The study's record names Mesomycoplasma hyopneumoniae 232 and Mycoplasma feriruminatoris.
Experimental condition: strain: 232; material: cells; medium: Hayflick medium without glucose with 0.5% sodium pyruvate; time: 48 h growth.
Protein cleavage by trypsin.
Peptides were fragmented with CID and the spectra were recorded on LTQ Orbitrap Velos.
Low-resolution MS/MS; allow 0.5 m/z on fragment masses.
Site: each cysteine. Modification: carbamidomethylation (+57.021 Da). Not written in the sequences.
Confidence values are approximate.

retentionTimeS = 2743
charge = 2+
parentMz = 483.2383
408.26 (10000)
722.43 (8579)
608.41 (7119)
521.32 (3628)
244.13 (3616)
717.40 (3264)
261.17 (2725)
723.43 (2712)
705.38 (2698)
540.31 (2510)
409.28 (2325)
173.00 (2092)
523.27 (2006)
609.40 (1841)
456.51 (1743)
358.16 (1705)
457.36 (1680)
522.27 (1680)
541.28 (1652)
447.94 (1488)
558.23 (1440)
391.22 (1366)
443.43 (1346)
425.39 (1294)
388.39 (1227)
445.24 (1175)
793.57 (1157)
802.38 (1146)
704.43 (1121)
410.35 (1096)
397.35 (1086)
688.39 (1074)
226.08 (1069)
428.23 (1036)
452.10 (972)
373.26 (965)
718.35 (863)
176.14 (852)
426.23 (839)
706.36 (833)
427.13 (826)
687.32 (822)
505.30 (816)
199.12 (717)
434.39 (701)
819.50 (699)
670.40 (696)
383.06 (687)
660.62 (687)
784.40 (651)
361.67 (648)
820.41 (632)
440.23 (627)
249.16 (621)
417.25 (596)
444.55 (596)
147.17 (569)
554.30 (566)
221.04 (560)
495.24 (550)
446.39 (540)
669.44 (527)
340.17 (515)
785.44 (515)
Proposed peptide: DGANSIFNK
Probability: 99%
PTMs: none; Elemental formula: C41H64N12O15; Calculated mass: 964.4614 Da; Precursor error: +0.7 ppm; Intensity explained: 67%; Backbone bonds with an ion: 7 of 8; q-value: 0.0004
Peaks accounted for:
ion	m/z
y1	147.17
b2	173.00
b3-H2O	226.08
b3	244.13
y2	261.17
b4-H2O	340.17
b4	358.16
y6(2+)	361.67
y3-NH3	391.22
y7(2+)	397.35
y3	408.26
y3 M+1	409.28
b5-NH3	428.23
b5	445.24
y4	521.32
y4 M+1	522.27
b6-H2O	540.31
b6	558.23
y5	608.41
y5 M+1	609.40
b7-H2O	687.32
b7-NH3	688.39
y6-H2O	704.43
b7	705.38
b7 M+1	706.36
y6	722.43
y6 M+1	723.43
y7	793.57
b8-NH3	802.38
b8	819.50